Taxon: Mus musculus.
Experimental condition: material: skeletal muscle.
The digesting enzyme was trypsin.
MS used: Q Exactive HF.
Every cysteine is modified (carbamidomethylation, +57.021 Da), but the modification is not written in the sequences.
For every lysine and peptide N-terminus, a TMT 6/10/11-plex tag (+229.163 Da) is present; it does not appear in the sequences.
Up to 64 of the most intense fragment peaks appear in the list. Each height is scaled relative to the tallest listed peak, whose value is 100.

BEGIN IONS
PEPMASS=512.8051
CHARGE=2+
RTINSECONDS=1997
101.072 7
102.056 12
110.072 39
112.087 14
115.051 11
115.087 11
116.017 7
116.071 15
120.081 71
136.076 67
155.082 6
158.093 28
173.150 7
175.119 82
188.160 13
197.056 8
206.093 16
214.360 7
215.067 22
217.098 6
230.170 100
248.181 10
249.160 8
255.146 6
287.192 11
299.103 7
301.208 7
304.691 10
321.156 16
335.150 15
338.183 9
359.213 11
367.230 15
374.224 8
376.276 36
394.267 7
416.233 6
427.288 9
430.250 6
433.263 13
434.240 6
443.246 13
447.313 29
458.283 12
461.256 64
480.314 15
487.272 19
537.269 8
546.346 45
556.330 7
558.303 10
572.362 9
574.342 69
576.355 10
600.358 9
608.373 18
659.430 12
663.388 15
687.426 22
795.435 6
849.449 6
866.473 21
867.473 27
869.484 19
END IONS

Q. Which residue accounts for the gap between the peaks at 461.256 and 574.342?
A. The gap is 113.086, which matches leucine or isoleucine (L/I), residue mass 113.084.

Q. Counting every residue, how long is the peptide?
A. Residue count: 7.

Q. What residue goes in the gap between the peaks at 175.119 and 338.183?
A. A residue mass of 163.063, that of tyrosine (Y), matches the observed gap of 163.064.

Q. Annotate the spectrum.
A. 175.119 -> y1; 338.183 -> y2; 287.192 -> b1; 374.224 -> b2; 461.256 -> b3; 574.342 -> b4; 687.426 -> b5; 158.093 -> y1-NH3; 321.156 -> y2-NH3; 434.240 -> y3-NH3; 443.246 -> b3-H2O; 556.330 -> b4-H2O; 433.263 -> a3; 546.346 -> a4; 659.430 -> a5; 112.087 -> imm R-NH3; 136.076 -> imm Y; 230.170 -> cleaved tag

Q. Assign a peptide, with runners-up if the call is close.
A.
1. GSSLLYR (confidence 99%)

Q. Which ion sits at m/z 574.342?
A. Ion b4 is the peak at m/z 574.342: the first 4 residues (GSSL), charge 1+.

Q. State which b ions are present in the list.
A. b1, b2, b3, b4 and b5.

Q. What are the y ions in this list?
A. y1 and y2.